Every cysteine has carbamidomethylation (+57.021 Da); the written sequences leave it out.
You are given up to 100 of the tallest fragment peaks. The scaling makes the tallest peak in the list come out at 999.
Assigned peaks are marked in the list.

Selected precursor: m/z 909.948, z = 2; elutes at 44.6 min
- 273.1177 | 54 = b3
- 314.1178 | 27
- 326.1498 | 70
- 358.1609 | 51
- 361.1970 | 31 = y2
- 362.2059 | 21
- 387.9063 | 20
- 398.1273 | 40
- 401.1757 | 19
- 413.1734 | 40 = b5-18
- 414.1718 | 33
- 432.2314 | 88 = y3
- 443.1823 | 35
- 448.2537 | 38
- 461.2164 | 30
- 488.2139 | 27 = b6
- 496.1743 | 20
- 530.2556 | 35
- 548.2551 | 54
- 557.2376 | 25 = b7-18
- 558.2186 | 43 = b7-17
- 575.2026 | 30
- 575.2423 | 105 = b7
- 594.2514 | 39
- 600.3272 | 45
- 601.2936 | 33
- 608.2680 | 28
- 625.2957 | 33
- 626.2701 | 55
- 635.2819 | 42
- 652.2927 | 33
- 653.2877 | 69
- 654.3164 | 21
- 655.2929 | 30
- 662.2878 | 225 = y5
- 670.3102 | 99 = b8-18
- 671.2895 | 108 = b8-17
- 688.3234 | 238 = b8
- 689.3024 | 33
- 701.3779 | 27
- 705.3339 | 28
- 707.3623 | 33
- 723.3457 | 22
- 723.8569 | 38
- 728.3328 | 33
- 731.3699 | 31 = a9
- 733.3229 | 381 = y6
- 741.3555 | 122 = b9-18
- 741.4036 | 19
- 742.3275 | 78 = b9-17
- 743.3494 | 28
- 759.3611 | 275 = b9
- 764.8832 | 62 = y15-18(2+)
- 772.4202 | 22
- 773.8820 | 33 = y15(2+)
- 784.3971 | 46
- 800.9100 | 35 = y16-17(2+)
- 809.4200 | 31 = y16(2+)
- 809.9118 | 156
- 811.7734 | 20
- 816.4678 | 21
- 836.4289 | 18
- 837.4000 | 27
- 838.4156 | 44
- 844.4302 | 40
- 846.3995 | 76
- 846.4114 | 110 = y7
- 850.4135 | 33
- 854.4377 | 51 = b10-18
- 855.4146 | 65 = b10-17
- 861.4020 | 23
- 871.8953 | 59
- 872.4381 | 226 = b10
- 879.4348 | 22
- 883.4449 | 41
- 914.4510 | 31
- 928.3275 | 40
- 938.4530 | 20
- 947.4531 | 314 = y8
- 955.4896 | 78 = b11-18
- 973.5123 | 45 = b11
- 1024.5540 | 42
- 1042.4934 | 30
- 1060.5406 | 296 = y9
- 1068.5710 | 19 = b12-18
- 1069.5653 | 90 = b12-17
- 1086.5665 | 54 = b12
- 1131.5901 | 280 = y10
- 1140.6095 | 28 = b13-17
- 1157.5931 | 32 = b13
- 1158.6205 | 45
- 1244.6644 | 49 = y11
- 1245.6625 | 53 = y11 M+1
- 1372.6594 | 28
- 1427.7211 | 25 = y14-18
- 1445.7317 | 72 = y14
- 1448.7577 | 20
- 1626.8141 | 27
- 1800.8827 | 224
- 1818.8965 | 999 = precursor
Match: SNATGGSLALTLADDAWR
Reliability: high, 99%
Modified residues: none
Molecular formula: C77H123N23O28
Monoisotopic mass: 1817.8908 Da
Bonds covered: 13 of 17
From protein: Iron-regulated outer membrane virulence protein (CCNA_01196, A0A0H3C8V7)
Location: 238-255
Species: Caulobacter vibrioides
Observed mass: 1817.881 Da
Residues whose order the peaks leave open: S1-N2, W17-R18

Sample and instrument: Taxon: Caulobacter vibrioides NA1000. Conditions of this sample: strain: NA1000; medium: PYE. The protease used was trypsin. Which instrument? timsTOF Pro.